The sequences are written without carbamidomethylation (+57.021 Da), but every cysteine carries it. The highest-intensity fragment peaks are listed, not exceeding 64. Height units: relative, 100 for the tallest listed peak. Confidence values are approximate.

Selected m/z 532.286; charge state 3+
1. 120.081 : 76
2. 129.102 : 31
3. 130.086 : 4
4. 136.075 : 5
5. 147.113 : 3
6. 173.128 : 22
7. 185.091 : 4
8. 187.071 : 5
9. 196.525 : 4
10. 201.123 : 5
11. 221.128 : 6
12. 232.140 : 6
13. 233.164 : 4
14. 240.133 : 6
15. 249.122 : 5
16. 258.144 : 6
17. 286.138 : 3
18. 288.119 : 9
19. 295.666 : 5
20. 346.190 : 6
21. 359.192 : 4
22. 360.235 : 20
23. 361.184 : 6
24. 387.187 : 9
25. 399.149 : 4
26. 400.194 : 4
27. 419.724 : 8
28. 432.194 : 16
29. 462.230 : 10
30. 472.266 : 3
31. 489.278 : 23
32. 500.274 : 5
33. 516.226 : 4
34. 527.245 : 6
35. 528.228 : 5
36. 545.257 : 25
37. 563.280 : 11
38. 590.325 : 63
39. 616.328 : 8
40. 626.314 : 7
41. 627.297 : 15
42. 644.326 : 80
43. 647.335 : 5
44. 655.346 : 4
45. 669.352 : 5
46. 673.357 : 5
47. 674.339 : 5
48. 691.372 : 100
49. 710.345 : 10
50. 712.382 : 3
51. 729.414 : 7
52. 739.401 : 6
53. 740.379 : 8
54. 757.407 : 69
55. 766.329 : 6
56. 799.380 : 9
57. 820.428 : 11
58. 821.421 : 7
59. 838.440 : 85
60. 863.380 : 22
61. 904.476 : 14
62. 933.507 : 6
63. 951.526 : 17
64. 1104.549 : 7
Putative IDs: {"KETGEVLFTTEGRK": 0.99}
Mods: none
Molecular formula: C69H115N19O24
Intensity explained: 81%
Cleavages seen: 10 of 13
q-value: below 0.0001
Protein's organism: Sordaria macrospora
Measured neutral mass: 1593.836 Da
Peak assignments:
* 120.081 = immonium F
* 129.102 = y1-H2O
* 130.086 = y1-NH3
* 147.113 = y1
* 187.071 = int GE
* 221.128 = int FT-CO
* 240.133 = b2-H2O
* 249.122 = int FT
* 258.144 = b2
* 286.138 = int GEV
* 288.119 = int ETG
* 295.666 = y5++
* 346.190 = y6++
* 359.192 = b3
* 360.235 = y3
* 387.187 = int TGEV
* 419.724 = y7++
* 489.278 = y4
* 527.245 = b5-H2O
* 528.228 = b5-NH3
* 545.257 = b5
* 590.325 = y5
* 616.328 = a6
* 626.314 = b6-H2O
* 627.297 = b6-NH3
* 644.326 = b6
* 669.352 = y12++
* 673.357 = y6-H2O
* 674.339 = y6-NH3
* 691.372 = y6
* 729.414 = a7
* 739.401 = b7-H2O
* 740.379 = b7-NH3
* 757.407 = b7
* 820.428 = y7-H2O
* 821.421 = y7-NH3
* 838.440 = y7
* 904.476 = b8
* 933.507 = y8-H2O
* 951.526 = y8

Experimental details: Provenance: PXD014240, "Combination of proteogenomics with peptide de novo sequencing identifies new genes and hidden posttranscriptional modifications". The biological material was derived from Sordaria macrospora. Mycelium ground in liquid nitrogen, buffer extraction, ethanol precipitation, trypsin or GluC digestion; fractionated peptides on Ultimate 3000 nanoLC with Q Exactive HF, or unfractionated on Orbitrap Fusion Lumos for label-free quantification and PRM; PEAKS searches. Experimental condition: strain: R19027 (wild type); genotype: wild type; genome: PRJNA391581; material: mycelium; time: 7 days; medium: BMM liquid medium; method: trypsin digestion, pH 8. Digestion of the proteins employed trypsin.